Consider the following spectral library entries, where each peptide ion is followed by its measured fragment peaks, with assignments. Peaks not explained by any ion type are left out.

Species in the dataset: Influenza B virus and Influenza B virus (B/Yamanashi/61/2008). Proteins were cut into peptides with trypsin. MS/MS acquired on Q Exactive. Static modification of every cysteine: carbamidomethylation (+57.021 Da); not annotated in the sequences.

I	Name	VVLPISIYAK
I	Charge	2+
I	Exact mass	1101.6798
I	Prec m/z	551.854
{199.145, 100.0} = b2
{171.150, 80.4} = a2
{791.471, 53.3} = y7
{396.239, 46.7} = y7^2
{86.098, 37.0} = imm. L/I
{581.333, 25.8} = y5
{183.150, 23.2} = internal LP-CO
{381.215, 15.5} = y3
{904.556, 14.4} = y8
{694.416, 12.5} = y6
{211.145, 12.4} = internal LP
{298.178, 10.9} = internal PIS
{411.261, 6.9} = internal LPIS
{147.113, 5.6} = y1
{452.780, 5.5} = y8^2
{574.326, 5.2} = internal PISIY
{280.167, 5.0} = internal PIS-H2O
{312.230, 4.0} = b3
{218.151, 4.0} = y2
{494.301, 3.6} = y4
{129.103, 2.5} = y1-H2O
{130.087, 2.2} = y1-NH3
{136.077, 2.2} = imm. Y
{645.366, 2.2} = internal PISIYA
{364.188, 2.1} = y3-NH3
{84.082, 1.9} = imm. K-NH3
{201.125, 1.7} = y2-NH3
{1003.625, 1.6} = y9
Probability: 99%